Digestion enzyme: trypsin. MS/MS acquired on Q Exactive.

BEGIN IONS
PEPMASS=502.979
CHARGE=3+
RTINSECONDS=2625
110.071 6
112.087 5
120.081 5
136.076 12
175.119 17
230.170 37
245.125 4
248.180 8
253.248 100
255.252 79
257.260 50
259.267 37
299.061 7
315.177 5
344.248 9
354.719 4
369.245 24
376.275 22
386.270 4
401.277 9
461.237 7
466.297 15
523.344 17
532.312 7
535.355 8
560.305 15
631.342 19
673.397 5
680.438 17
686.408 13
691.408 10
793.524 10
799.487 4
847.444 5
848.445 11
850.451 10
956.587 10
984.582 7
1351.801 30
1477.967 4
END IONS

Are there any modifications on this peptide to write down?
Reportable modification: yes; a TMT 6/10/11-plex tag on the N-terminus and a TMT 6/10/11-plex tag on K8.

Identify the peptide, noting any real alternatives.
1) (+229.16)-RPPQIYFK(+229.16) (99%)

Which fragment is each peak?
y1 at 376.28, y2 at 523.34, y3 at 686.41, y4 at 799.49, b1 at 386.27, b4²⁺ at 354.72, b6 at 984.58, b2-NH3 at 466.30, b4-NH3 at 691.41, a6 at 956.59, imm. R-NH3 at 112.09, imm. F at 120.08, imm. Y at 136.08, intact tag at 230.17

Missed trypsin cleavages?
There are none.

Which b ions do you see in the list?
b1, b4 and b6.

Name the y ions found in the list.
y1, y2, y3 and y4.